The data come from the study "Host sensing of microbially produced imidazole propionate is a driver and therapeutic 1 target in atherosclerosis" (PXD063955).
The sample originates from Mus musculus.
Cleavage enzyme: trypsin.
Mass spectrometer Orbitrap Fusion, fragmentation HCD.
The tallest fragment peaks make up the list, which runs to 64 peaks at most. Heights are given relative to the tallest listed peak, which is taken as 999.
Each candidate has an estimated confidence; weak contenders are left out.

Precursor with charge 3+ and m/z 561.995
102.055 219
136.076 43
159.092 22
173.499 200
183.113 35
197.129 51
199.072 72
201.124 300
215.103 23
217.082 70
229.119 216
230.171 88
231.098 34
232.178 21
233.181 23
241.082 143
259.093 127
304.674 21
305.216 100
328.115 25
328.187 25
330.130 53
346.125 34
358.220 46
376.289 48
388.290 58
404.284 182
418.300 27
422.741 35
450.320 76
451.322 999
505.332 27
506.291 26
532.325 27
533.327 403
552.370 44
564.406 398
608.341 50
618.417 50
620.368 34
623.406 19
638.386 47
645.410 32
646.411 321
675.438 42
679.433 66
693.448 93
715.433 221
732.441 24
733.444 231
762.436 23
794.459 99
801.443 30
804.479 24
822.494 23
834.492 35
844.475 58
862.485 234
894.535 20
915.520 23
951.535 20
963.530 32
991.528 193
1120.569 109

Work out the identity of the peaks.
y1 +K(tmtpro) 451.322, y2 +L 564.406, y3 +E 693.448, y4 +E 822.494, y5 +E 951.535, b1 +(tmtpro)-V 404.284, b2 +E 533.327, b3 +L 646.411, b4 +S 733.444, b5 +E 862.485, b6 +E 991.528, b7 +E 1120.569, y3-H2O 675.438, y4-H2O 804.479, b4-H2O 715.433, b5-H2O 844.475, a1 376.289, a2 505.332, a3 618.417, a5 834.492, a6 963.530, int(LS-H2O) 183.113, int(SE-H2O) 199.072, int(LS) 201.124, int(SE) 217.082, int(EE-CO) 231.098, int(EE-H2O) 241.082, int(EE) 259.093, int(SEE-H2O) 328.115, int(SEE) 346.125, imm. E 102.055, tag ion 305.216

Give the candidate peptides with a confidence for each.
  (tmtpro)-VELSEEELK(tmtpro) (very strong, 99%)

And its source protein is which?
X-ray repair cross-complementing protein 6 (Xrcc6, P23475), residues 555 to 563.

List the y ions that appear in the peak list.
y1, y2, y3, y4 and y5.

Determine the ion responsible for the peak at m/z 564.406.
m/z: 564.406 | Ion: y2 | Description: the last 2 residues (LK), charge 1+

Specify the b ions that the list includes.
b1, b2, b3, b4, b5, b6 and b7.